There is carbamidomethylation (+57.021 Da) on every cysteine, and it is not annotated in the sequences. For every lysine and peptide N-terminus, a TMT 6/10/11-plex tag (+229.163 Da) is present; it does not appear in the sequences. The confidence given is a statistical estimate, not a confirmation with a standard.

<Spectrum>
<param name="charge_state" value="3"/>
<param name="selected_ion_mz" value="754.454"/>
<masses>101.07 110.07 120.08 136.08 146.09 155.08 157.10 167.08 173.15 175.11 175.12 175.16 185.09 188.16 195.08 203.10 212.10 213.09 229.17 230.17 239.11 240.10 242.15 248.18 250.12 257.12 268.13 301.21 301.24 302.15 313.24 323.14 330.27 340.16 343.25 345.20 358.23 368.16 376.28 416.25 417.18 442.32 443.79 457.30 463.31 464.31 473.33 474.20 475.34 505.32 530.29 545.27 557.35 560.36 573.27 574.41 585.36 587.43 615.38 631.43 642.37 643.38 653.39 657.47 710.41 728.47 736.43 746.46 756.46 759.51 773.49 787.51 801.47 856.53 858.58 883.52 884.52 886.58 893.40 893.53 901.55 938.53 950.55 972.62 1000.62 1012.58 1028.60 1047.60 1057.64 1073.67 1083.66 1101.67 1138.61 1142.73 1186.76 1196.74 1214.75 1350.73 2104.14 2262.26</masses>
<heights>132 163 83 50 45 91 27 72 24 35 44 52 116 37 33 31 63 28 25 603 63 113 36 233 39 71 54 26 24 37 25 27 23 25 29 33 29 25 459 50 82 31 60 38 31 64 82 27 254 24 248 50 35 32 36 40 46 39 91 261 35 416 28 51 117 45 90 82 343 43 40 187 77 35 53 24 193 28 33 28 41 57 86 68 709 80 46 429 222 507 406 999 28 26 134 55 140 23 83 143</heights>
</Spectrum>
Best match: KAEVNTIPGFDGVVK - secure
Elemental formula: C95[13C]12H176N21[15N]3O28
Intensity explained: 54%
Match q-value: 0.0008
Protein match: Propionyl-CoA carboxylase alpha chain, mitochondrial (PCCA, P05165)
Residues: 186-200
Taxon: Homo sapiens
Neutral mass: 2260.340 Da
Order not shown by the fragments: A2-E3
Fragment assignments: 120.08 immonium F, 230.17 tag ion, 302.15 internal PGF, 376.28 y1, 417.18 internal PGFD, 443.79 b4^2, 474.20 internal PGFDG, 475.34 y2, 573.27 internal PGFDGV, 574.41 y3, 587.43 b1, 631.43 y4, 746.46 y5, 759.51 a3, 787.51 b3, 858.58 a4, 886.58 b4, 893.53 y6, 950.55 y7, 972.62 a5, 1000.62 b5, 1047.60 y8, 1073.67 a6, 1083.66 b6-H2O, 1101.67 b6, 1186.76 a7, 1196.74 b7-H2O, 1214.75 b7

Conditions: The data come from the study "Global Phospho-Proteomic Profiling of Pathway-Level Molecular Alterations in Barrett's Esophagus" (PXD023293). The sample was taken from Homo sapiens. Recorded for this sample: material: esophageal biopsy; multiplexed: Barrett's esophagus, paired adjacent normal and non-Barrett's control biopsies. enzyme=trypsin. Measured on Q Exactive HF-X. These are deconvoluted peaks, so an ion of higher charge, the precursor included, can appear at its 1+ m/z.